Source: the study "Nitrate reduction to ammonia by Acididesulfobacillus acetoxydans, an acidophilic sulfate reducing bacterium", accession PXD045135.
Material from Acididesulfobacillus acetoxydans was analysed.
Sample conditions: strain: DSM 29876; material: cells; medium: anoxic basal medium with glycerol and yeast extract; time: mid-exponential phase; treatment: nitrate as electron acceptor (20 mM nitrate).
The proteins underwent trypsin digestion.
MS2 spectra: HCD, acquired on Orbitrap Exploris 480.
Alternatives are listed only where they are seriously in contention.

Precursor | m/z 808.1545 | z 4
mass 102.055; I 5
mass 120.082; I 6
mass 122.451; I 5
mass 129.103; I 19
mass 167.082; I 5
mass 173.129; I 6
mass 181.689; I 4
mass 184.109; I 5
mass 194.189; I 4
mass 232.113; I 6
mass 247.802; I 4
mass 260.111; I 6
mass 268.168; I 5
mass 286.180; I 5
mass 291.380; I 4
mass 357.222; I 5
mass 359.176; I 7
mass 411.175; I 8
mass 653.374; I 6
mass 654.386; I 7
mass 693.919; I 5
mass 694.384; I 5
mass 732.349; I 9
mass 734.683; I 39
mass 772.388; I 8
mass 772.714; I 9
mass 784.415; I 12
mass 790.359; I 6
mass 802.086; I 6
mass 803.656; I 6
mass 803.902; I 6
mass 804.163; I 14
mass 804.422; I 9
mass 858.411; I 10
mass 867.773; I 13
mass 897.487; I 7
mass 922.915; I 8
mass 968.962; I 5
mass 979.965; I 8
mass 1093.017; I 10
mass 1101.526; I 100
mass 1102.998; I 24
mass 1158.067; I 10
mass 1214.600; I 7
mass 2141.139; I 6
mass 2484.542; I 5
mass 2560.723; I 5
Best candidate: QMVSIATALIPFLEHDDANRALMGSNMQR, good, 90%
Chemical formula: C137H225N41O43S3; Calculated monoisotopic mass: 3228.5842 Da; Share of listed intensity explained: 55%; Bonds covered: 7 of 28; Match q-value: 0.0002; Protein match: DNA-directed RNA polymerase subunit beta (rpoB, A0A8S0VVU2); Protein positions: 529-557; Organism: Acididesulfobacillus acetoxydans; Neutral mass: 3228.589 Da; Order not fixed by the main ion series: Q1-M2, S4-A8, P11-L13, E14-D16, D17-R29
Identified fragments: {"y19++": 1101.526, "y19+++": 734.683, "b8-H2O": 784.415, "y19-NH3++": 1093.017, "y20++": 1158.067, "y13++": 732.349, "y20+++": 772.388, "y16++": 922.915, "b9-H2O": 897.487, "y21++": 1214.600, "b3": 359.176, "p-NH3++++": 803.902, "b2": 260.111, "p-H2O++++": 803.656, "imm F": 120.082, "a2": 232.113, "imm E": 102.055, "IAT internal": 286.180, "IAT-H2O internal": 268.168}